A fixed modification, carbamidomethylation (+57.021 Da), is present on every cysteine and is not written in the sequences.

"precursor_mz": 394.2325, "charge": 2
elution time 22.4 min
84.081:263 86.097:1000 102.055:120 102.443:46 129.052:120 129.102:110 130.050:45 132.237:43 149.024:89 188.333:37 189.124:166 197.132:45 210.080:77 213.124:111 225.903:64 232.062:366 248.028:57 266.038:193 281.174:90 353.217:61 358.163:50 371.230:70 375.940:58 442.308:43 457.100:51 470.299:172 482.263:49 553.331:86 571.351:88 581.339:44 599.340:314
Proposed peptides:
* KIEVELG: highly likely
Elemental formula: C35H62N8O12
Theoretical neutral mass: 786.4487 Da
Mass error: +2.2 ppm
Bond coverage: 3 of 6
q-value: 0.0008
Observed mass: 786.450 Da
Fragment assignments:
ion	m/z
imm(L/I)	86.097
b5	599.340
imm(K-NH3)	84.081
b4	470.299
y2	189.124
imm(E)	102.055
b3	371.230
b3-H2O	353.217
int EVE	358.163
b5-H2O	581.339

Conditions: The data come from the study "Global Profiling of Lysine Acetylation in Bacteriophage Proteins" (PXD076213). The study profiles lysine acetylation across the proteome of the Acinetobacter baumannii phage vB_AbaM_DLP3. It compares purified phage particles with phage-infected host cells sampled 15 minutes after infection, and tests several protein solubilisation methods (urea, RapiGest, deoxycholate) to improve coverage. For digestion, trypsin was used. Instrument used: Q Exactive HF. Fragmentation used: HCD.